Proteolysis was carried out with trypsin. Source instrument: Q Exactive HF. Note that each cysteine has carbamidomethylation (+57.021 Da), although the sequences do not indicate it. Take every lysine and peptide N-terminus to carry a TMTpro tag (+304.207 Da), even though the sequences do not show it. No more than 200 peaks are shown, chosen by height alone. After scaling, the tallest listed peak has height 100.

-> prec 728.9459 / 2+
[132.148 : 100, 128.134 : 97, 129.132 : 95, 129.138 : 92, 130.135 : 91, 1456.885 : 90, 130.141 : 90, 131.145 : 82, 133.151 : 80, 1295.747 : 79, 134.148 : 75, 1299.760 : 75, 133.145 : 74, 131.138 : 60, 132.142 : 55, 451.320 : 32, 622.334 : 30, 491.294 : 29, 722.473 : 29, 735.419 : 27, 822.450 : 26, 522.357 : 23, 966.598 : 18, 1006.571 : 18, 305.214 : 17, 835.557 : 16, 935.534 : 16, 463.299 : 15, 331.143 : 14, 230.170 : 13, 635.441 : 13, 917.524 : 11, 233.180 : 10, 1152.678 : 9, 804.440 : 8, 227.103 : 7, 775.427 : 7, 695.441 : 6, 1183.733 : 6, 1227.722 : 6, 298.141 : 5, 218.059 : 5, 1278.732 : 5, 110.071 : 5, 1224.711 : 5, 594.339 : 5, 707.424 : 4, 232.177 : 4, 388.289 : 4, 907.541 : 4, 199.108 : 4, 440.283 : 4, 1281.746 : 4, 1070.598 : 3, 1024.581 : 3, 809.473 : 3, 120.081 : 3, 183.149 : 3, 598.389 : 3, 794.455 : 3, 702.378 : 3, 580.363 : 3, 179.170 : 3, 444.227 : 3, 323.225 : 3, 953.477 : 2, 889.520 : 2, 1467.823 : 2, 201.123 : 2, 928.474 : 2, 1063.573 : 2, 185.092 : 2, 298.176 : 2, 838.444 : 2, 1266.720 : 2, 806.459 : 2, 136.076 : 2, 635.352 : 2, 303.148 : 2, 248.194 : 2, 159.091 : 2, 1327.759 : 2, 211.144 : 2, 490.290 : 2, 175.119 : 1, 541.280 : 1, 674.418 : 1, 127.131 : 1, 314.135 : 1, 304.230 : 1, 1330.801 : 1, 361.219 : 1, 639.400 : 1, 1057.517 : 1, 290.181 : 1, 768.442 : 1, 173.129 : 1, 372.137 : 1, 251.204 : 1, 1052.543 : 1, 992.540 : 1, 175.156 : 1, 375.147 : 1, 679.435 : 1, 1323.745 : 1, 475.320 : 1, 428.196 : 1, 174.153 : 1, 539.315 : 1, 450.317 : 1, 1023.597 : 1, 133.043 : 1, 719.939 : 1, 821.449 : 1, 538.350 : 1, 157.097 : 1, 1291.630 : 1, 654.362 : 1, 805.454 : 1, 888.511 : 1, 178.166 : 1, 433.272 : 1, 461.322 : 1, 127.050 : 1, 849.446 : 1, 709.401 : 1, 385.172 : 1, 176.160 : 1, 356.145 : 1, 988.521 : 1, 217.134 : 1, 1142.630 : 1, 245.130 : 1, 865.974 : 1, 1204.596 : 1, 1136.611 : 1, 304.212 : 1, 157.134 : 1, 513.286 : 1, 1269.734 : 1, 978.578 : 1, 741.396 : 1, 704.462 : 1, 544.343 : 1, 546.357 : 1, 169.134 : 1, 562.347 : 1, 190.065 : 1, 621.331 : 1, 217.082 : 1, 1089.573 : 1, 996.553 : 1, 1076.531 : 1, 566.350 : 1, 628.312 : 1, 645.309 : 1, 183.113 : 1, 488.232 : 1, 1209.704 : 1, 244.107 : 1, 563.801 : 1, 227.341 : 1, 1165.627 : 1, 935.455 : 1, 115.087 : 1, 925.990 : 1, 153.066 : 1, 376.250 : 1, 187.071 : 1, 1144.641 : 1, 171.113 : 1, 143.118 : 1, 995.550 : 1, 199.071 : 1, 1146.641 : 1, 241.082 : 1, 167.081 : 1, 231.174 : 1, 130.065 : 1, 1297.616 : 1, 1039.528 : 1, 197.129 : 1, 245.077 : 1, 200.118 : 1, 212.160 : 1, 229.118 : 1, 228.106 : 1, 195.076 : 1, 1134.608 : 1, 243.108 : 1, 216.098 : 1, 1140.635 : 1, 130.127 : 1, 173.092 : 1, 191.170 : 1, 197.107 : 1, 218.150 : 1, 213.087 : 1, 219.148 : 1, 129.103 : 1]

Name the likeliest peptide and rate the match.
* WMLSLAK (99%)

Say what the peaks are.
132.148 reporter ion; 128.134 reporter ion; 129.132 reporter ion; 129.138 reporter ion; 130.135 reporter ion; 1456.885 precursor; 130.141 reporter ion; 131.145 reporter ion; 133.151 reporter ion; 134.148 reporter ion; 133.145 reporter ion; 131.138 reporter ion; 132.142 reporter ion; 451.320 y1; 622.334 b2; 491.294 b1; 722.473 y4; 735.419 b3; 822.450 b4; 522.357 y2; 966.598 y6; 1006.571 b6; 305.214 whole tag; 835.557 y5; 935.534 b5; 463.299 a1; 635.441 y3; 917.524 b5-H2O; 804.440 b4-H2O; 594.339 a2; 707.424 a3; 907.541 a5; 794.455 a4; 159.091 imm(W); 127.131 reporter ion; 719.939 precursor-H2O^2; 978.578 a6; 704.462 y4-H2O

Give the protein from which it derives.
2',3'-cyclic-nucleotide 3'-phosphodiesterase (Cnp, P13233), residues 379 to 385.